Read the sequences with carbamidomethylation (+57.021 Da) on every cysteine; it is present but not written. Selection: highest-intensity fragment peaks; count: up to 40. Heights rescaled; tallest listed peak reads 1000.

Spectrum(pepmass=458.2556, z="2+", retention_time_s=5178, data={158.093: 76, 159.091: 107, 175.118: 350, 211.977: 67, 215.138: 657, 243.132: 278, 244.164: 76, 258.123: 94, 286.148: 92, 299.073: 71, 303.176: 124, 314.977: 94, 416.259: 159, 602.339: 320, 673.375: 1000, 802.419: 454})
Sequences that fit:
  LEAWLQR, 0.99
Modified residues: none
Elemental formula: C42H66N12O11
Monoisotopic mass: 914.4974 Da
Share of listed intensity explained: 92%
Cleavages seen: 6 of 6
Explained peaks: y1-NH3 = 158.093, immonium W = 159.091, y1 = 175.118, a2 = 215.138, b2 = 243.132, AW internal = 258.123, y2-NH3 = 286.148, y2 = 303.176, y3 = 416.259, y4 = 602.339, y5 = 673.375, y6 = 802.419

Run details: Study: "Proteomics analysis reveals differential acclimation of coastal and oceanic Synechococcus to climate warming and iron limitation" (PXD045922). Sample details: organism: Synechococcus sp; material: cells; medium: Aquil synthetic seawater. enzyme=trypsin. Instrument used: Q Exactive.